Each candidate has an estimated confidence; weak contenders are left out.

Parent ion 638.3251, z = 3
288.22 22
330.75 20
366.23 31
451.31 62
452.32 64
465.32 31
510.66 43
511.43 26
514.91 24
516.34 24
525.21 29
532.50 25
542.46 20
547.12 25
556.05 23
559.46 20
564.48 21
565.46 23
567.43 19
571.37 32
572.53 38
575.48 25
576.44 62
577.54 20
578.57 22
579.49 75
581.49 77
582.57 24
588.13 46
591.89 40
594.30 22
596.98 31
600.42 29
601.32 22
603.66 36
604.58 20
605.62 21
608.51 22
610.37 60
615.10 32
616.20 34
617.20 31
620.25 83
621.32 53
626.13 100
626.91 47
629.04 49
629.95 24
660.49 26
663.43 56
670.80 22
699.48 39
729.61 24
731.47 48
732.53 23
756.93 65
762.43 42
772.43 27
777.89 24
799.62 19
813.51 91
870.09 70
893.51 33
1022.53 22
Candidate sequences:
  (tmtpro)-VQQAC(cam)EMVM(ox)DILR: 90%
Modified residues: a TMTpro tag on the N-terminus, carbamidomethylation on C5 and oxidation on M9 | Share of listed intensity explained: 36% | Backbone bonds with an ion: 11 of 12 | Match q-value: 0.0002 | Order not fixed by the main ion series: V1-Q2
Explained peaks: 288.22 (y2); 510.66 (b6²⁺); 516.34 (y4); 532.50 (b2); 567.43 (b7-H2O²⁺); 576.44 (b7²⁺); 591.89 (y9²⁺); 626.13 (b8²⁺); 660.49 (b3); 663.43 (y5); 699.48 (b9²⁺); 731.47 (b4); 732.53 (b4 isotope); 756.93 (b10²⁺); 762.43 (y6); 813.51 (b11²⁺); 870.09 (b12²⁺); 893.51 (y7); 1022.53 (y8)

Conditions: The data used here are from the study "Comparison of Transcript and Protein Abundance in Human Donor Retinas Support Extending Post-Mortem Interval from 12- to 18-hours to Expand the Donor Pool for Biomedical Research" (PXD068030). Organism(s): Homo sapiens. Digestion of the proteins employed trypsin. Instrument: Orbitrap Eclipse; fragmentation: CID. Fragments were measured at unit resolution, so match them within 0.5 m/z.